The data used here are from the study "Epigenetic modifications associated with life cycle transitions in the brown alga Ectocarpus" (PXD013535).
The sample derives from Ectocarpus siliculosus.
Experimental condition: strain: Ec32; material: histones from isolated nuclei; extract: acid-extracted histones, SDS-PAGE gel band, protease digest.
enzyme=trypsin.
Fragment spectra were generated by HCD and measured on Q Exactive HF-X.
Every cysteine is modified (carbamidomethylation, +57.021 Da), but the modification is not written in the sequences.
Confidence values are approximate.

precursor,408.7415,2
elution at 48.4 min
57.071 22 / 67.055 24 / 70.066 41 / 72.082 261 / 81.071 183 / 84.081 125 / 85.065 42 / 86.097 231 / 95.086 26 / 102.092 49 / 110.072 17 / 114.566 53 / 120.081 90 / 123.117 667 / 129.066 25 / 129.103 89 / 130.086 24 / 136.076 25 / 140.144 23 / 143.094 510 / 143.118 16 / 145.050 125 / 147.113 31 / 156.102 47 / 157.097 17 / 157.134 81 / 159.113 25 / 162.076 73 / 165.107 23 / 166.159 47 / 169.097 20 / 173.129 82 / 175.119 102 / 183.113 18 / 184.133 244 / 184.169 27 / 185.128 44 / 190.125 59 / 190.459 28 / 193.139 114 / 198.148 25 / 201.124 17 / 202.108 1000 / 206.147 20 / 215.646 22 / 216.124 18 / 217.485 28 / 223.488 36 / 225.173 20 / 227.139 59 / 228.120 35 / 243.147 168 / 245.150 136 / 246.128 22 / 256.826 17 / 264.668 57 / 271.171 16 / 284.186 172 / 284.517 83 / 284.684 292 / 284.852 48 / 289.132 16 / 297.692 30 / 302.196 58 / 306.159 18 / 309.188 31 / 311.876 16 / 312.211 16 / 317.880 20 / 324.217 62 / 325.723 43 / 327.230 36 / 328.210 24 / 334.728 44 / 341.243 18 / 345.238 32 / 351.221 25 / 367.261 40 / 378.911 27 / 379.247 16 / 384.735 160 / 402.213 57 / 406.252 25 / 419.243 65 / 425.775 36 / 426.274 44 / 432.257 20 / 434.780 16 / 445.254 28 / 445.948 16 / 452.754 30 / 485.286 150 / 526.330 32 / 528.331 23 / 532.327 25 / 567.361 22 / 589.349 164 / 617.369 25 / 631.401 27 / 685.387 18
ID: AGVGILMR (prob. 0.90)
Mods: none | Bond coverage: 6 of 7 | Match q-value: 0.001 | Organism: Ectocarpus siliculosus | Neutral mass: 815.468 Da | Stretches of unproven order: A1-G2
Marked peaks: 175.119 is y1, 306.159 is y2, 419.243 is y3, 532.327 is y4, 589.349 is y5, 129.066 is b2, 289.132 is y2-NH3, 402.213 is y3-NH3, 72.082 is imm. V, 86.097 is imm. L/I